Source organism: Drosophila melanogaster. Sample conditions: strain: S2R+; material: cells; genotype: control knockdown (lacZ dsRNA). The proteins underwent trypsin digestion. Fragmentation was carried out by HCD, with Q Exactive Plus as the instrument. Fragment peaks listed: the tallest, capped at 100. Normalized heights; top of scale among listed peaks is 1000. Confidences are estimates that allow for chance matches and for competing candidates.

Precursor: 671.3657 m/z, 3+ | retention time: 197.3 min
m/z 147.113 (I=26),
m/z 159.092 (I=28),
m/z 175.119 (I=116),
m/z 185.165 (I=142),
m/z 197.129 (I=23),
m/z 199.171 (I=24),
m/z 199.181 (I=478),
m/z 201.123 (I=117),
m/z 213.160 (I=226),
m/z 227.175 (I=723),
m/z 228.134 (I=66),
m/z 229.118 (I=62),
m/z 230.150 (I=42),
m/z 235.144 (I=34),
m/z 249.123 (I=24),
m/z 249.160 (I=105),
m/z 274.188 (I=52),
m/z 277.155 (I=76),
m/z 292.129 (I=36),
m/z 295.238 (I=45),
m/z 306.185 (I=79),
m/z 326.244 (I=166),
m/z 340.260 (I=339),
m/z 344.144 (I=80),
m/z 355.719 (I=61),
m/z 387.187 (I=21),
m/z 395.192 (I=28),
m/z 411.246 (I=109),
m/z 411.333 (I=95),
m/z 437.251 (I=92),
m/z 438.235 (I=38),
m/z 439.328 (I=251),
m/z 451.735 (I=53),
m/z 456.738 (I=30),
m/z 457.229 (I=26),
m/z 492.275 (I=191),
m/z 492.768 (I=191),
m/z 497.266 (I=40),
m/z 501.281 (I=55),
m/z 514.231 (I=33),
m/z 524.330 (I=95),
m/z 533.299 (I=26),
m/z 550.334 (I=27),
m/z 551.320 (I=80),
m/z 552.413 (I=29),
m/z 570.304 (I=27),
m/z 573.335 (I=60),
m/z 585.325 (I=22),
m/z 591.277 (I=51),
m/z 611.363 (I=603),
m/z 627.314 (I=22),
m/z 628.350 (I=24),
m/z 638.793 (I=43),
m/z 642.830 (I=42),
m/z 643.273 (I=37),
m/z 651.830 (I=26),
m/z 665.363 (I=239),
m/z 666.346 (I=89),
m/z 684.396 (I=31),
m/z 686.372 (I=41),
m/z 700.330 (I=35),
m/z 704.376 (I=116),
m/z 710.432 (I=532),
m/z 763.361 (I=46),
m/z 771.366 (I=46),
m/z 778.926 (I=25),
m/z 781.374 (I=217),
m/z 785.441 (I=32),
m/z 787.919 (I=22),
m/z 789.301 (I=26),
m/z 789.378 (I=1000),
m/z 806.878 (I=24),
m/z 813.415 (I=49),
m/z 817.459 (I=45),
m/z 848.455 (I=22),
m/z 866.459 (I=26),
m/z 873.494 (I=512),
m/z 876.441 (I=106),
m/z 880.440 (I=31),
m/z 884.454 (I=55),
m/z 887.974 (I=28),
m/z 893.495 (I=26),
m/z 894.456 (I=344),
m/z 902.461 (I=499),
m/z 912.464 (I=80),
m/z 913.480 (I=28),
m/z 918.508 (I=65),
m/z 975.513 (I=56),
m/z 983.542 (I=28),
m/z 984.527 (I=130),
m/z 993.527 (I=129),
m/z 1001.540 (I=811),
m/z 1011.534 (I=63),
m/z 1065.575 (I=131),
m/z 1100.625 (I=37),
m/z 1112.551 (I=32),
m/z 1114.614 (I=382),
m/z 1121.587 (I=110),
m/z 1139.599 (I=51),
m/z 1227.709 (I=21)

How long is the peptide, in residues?
17 residues in total.

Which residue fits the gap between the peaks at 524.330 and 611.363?
Observed 87.033, residue mass 87.032, matched to serine (S).

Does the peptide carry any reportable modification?
No.

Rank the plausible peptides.
EPTKLDDLVQYVSLHVR
ID confidence: high, 99%

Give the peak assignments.
y5: 611.36
y6: 710.43
y7: 873.49
b8-H2O: 894.46
precursor-H2O+++: 665.36
internal-LV: 213.16
b7-H2O: 781.37
y8-H2O++: 492.28
y8-NH3++: 492.77
internal-LV-CO: 185.17
y8-NH3: 984.53
b9-H2O: 993.53
internal-SL: 201.12
y1: 175.12
b10-H2O: 1121.59
y3: 411.25
y4: 524.33
y7++: 437.25
b6-H2O: 666.35
b5-H2O: 551.32
internal-LDD: 344.14
b8: 912.46
y5++: 306.19
internal-VQ: 228.13
b9: 1011.53
internal-LD: 229.12
y6++: 355.72
y8++: 501.28
y2: 274.19
b10: 1139.60
internal-TK: 230.15
b11-H2O++: 642.83
b9-H2O++: 497.27
b4-H2O: 438.24
y9: 1100.63
internal-QY: 292.13
b8++: 456.74
y8-H2O: 983.54
b10++: 570.30
y15++: 893.50
b11++: 651.83
internal-LDDL: 457.23
y13++: 778.93
y16+++: 628.35
Likely also present: LLIVIPTWEEK/2 at m/z 670.90, with y1 147.11, b2 227.18, b3 340.26, b4 439.33, b5 552.41, y4 591.28, y6 789.38, y7 902.46, y9 1114.61